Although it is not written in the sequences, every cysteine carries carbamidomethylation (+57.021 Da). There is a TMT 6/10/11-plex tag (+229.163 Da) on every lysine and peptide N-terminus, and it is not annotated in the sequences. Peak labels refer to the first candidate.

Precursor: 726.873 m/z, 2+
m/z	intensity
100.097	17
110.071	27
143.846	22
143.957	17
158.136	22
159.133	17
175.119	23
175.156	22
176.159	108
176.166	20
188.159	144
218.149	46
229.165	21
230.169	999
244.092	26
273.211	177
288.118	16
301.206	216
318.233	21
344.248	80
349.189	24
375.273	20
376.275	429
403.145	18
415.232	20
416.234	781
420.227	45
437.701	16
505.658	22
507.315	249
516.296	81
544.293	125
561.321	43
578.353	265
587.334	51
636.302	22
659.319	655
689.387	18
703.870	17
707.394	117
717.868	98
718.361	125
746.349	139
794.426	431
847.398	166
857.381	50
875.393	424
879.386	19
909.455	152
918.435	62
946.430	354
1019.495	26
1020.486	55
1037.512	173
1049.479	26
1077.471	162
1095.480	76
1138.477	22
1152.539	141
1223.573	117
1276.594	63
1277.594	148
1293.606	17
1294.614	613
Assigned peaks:
ion	m/z
y1 +K	376.275
y2 +M	507.315
y3 +A	578.353
y4 +E	707.394
y5 +S	794.426
y6 +D	909.455
y7 +Q	1037.512
y8 +D	1152.539
b1 +A	301.206
b2 +D	416.234
b3 +Q	544.293
b4 +D	659.319
b5 +S	746.349
b6 +E	875.393
b7 +A	946.430
b8 +M	1077.471
y3-NH3	561.321
y4-H2O	689.387
y7-H2O	1019.495
y7-NH3	1020.486
b6-H2O	857.381
a1	273.211
a3	516.296
a6	847.398
a7	918.435
a8	1049.479
precursor-H2O²⁺	717.868
precursor-NH3²⁺	718.361
internal DQ	244.092
internal SEA	288.118
internal DSEA	403.145
tag ion	230.169
First choice: ADQDSEAMK
Reliability: high, 99%
Bonds covered: 8 of 8 | From protein: Talin-1 (TLN1, Q9Y490) | Species: Homo sapiens | Precursor neutral mass: 1451.731 Da

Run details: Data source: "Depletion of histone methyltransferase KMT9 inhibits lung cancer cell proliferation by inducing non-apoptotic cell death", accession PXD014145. This one is from Homo sapiens. Enzymatic digestion was performed using trypsin. The peptide ions were fragmented by HCD; the mass spectrometer was Q Exactive.